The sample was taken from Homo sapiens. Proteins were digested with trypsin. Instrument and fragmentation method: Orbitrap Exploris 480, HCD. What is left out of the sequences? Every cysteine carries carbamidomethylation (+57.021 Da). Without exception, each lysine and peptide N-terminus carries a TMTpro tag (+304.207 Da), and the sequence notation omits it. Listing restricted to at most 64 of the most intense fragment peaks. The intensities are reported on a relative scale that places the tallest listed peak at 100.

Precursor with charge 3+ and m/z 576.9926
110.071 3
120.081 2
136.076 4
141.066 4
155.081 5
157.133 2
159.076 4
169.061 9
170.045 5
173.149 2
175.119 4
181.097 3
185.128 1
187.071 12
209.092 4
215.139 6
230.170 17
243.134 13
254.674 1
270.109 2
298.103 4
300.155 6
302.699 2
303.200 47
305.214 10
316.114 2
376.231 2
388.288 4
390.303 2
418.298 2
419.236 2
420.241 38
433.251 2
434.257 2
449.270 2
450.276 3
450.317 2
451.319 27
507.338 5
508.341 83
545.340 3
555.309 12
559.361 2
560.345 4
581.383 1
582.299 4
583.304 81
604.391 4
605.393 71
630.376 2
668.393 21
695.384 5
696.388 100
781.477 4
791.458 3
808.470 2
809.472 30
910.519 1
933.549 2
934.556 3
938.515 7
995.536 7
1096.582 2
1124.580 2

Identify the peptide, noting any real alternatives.
DYILEGEPGK (0.99)

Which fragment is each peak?
y1 +K 451.319 | y2 +G 508.341 | y2^2+ 254.674 | y3 +P 605.393 | y3^2+ 303.200 | y5 +GE 791.458 | b1 +D 420.241 | b2 +Y 583.304 | b3 +I 696.388 | b4 +L 809.472 | b5 +E 938.515 | b6 +G 995.536 | b7 +E 1124.580 | a2 555.309 | a3 668.393 | a4 781.477 | a5 910.519 | a7 1096.582 | internal PG 155.081 | internal EG-CO 159.076 | internal EG-H2O 169.061 | internal EG 187.071 | internal LE-CO 215.139 | internal LE 243.134 | internal EGE-H2O 298.103 | internal LEG 300.155 | internal EGE 316.114 | Imm-Y 136.076 | whole tag 305.214

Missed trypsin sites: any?
No, none.

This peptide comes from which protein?
Signal recognition particle subunit SRP68 (SRP68, Q9UHB9), residues 363 to 372.

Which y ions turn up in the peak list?
y1, y2, y3 and y5.